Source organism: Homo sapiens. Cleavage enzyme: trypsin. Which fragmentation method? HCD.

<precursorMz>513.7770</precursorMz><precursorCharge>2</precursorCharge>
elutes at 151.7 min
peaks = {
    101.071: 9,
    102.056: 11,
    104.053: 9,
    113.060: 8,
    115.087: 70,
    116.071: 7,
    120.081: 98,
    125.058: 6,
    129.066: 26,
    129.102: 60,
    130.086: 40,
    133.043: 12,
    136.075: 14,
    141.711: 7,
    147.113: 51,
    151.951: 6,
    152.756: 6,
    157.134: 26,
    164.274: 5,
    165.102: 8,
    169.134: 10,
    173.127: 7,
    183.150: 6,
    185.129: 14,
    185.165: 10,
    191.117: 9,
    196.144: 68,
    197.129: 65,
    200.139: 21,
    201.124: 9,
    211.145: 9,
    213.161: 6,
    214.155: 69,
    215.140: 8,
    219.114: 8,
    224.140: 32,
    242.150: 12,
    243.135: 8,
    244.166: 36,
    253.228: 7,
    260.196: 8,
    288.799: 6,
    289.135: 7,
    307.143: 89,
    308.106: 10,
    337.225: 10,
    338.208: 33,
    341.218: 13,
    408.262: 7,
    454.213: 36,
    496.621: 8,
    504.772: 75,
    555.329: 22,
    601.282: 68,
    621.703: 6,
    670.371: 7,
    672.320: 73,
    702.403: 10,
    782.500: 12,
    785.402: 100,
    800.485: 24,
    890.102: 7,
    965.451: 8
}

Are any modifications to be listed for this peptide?
Yes. Modification entry: carbamidomethylation on C7.

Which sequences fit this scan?
#1 QILAFFC[+57.0215]K (99%)

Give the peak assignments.
ion	m/z
y(1)	147.11
y(2)	307.14
y(3)	454.21
y(4)	601.28
y(5)	672.32
y(6)	785.40
b(2)	242.15
y(1)-H2O	129.10
y(1)-NH3	130.09
y(2)-H2O	289.14
b(2)-H2O	224.14
b(3)-H2O	337.23
b(3)-NH3	338.21
b(4)-H2O	408.26
b(5)-H2O	555.33
b(6)-H2O	702.40
a(1)	101.07
a(2)	214.16
parent-H2O++	504.77
internal LA-CO	157.13
internal LA	185.13
internal AF-CO	191.12
internal AF	219.11
internal FC[+57.0215]	308.11
imm F	120.08
imm C(cam)	133.04

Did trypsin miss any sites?
Missed cleavages: none.